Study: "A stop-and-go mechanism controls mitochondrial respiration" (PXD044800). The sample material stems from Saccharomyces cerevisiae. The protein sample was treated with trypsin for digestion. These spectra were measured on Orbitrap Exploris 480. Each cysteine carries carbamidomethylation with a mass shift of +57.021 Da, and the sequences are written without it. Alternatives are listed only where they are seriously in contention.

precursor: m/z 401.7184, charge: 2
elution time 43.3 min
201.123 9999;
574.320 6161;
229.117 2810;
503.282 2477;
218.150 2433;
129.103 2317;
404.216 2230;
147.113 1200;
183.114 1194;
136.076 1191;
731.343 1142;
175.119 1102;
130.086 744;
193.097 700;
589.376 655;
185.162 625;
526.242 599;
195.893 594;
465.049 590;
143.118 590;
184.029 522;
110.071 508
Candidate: DLAVGEAK (prob. 99%)
Mods: none; Elemental formula: C34H59N9O13; Monoisotopic mass: 801.4232 Da; Precursor mass error: -1.2 ppm; Cleavages seen: 5 of 7; Protein match: External NADH-ubiquinone oxidoreductase 1, mitochondrial (NDE1, P40215); Precursor neutral mass: 801.422 Da; Termini: one end was not made by the enzyme; Residues the ladder does not order: D1-L2, G5-E6
Marked peaks: 147.113: y1 | 218.150: y2 | 404.216: y4 | 503.282: y5 | 574.320: y6 | 229.117: b2 | 129.103: y1-H2O | 130.086: y1-NH3 | 201.123: a2